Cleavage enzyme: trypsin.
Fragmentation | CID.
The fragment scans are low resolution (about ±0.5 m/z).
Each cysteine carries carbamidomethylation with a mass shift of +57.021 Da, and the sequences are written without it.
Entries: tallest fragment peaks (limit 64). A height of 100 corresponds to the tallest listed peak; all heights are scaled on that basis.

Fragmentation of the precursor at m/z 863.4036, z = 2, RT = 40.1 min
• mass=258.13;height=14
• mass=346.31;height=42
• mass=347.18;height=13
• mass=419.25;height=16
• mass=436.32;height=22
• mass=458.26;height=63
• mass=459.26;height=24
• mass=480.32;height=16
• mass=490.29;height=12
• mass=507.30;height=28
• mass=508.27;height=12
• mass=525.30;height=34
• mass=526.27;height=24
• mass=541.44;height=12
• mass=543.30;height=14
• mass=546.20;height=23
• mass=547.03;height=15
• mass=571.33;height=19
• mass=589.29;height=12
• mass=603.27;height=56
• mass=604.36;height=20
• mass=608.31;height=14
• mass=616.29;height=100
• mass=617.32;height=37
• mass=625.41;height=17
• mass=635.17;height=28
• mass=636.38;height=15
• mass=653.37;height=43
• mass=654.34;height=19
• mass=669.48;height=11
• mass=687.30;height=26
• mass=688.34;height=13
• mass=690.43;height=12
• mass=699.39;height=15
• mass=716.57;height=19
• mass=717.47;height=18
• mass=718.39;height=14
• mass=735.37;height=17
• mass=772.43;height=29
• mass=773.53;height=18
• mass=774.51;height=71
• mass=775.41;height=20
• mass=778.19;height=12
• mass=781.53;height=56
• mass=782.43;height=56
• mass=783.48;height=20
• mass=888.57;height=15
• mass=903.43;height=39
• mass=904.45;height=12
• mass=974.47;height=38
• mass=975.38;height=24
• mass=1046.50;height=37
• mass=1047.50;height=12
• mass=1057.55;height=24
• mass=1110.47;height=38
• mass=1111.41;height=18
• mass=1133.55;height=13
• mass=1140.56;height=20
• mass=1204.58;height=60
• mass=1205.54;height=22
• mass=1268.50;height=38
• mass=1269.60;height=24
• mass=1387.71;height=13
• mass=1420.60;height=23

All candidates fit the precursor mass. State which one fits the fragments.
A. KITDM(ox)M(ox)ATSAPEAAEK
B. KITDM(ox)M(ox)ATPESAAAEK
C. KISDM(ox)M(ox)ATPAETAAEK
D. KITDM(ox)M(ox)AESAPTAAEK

Best fit: D
The matched b and y ions number 10 for A, 8 for B, 6 for C and 13 for D.

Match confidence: 99%
Fragment ions: 258.13: y2-H2O | 347.18: y3 | 458.26: b4 | 459.26: b4 isotope | 616.29: y6 | 617.32: y6 isotope | 687.30: y7 | 688.34: y7 isotope | 690.43: b13++ | 735.37: b6-NH3 | 774.51: y8 | 775.41: y8 isotope | 903.43: y9 | 904.45: y9 isotope | 974.47: y10 | 975.38: y10 isotope | 1110.47: b10 | 1111.41: b10 isotope | 1268.50: y12 | 1269.60: y12 isotope